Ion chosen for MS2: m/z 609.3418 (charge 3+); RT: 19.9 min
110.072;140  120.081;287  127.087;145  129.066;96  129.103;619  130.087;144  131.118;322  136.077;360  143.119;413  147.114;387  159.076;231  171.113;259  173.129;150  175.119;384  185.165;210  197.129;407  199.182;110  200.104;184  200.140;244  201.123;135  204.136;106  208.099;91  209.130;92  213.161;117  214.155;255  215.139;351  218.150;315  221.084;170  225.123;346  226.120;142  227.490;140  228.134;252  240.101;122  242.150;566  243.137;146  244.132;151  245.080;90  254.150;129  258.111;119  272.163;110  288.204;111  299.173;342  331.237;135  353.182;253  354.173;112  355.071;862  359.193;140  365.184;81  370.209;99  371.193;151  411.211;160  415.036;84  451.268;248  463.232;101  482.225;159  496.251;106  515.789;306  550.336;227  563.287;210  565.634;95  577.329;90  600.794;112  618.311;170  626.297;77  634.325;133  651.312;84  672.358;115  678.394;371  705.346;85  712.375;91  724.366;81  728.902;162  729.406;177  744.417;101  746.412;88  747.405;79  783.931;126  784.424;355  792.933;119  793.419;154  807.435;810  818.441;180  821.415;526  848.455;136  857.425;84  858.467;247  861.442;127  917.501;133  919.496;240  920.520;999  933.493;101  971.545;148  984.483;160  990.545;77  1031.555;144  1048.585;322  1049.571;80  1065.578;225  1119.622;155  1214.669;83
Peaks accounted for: 147.114: y1, 218.150: y2, 331.237: y3, 744.417: y6, 858.467: y7, 971.545: y8, 550.336: y9++, 1214.669: y10, 672.358: y11++, 728.902: y12++, 792.933: y13++, 242.150: b2, 370.209: b3, 129.103: y1-H2O, 130.087: y1-NH3, 200.140: y2-H2O, 201.123: y2-NH3, 783.931: y13-H2O++, 784.424: y13-NH3++, 848.455: y14-NH3++, 225.123: b2-NH3, 353.182: b3-NH3, 1065.578: b9-NH3, 214.155: a2, 371.193: internal-QLE, 729.406: y12++ isotope
Candidate peptides:
- LQQLEDKLNNE(cam)LLAK [70%]

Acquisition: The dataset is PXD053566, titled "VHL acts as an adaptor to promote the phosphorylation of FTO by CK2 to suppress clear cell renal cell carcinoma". The sample derives from Homo sapiens. Proteolysis was carried out with trypsin. Instrument = Q Exactive HF; fragmentation = HCD.